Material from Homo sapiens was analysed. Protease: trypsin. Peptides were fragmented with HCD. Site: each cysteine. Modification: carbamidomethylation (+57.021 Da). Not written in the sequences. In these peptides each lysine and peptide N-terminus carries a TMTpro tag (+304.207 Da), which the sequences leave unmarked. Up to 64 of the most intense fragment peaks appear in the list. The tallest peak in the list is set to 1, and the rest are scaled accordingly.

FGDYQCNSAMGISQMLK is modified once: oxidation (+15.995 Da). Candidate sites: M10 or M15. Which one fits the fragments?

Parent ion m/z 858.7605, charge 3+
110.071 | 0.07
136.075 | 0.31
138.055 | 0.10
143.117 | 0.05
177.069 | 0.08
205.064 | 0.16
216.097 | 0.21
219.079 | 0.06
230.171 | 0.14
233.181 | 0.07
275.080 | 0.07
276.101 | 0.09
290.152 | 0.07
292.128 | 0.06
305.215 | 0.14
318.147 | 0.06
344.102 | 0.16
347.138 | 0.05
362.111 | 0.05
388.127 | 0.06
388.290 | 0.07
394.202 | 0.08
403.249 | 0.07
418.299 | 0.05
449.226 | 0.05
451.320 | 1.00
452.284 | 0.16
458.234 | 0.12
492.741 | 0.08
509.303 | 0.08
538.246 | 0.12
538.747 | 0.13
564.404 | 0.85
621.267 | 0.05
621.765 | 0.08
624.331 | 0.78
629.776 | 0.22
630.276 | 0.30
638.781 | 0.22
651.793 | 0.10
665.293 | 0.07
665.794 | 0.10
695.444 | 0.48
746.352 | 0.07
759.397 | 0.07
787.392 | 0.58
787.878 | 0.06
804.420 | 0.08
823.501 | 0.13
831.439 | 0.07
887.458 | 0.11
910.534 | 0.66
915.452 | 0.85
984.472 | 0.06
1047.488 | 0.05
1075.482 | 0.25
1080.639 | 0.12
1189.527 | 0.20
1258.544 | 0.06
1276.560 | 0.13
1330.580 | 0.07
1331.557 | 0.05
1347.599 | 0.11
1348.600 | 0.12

M10, not M15, is consistent with y3 at 695.444, y4 at 823.501 and y5 at 910.534. The position is M10, as in FGDYQCNSAM(ox)GISQMLK.

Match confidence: firm, 99%
Annotation:
451.320	y1
564.404	y2
695.444	y3
823.501	y4
910.534	y5
1080.639	y7
452.284	b1
509.303	b2
624.331	b3
787.392	b4
915.452	b5
1075.482	b6
1189.527	b7
1276.560	b8
1347.599	b9
1258.544	b8-18
1330.580	b9-17
759.397	a4
887.458	a5
1047.488	a6
177.069	internal M(ox)G-28
205.064	internal M(ox)G
216.097	internal SQ
219.079	internal AM(ox)
275.080	internal CN
276.101	internal AM(ox)G
292.128	internal YQ
318.147	internal M(ox)GI
344.102	internal CNS-18
347.138	internal SQM
362.111	internal CNS
136.075	imm. Y
305.215	cleaved tag
1348.600	b9 M+1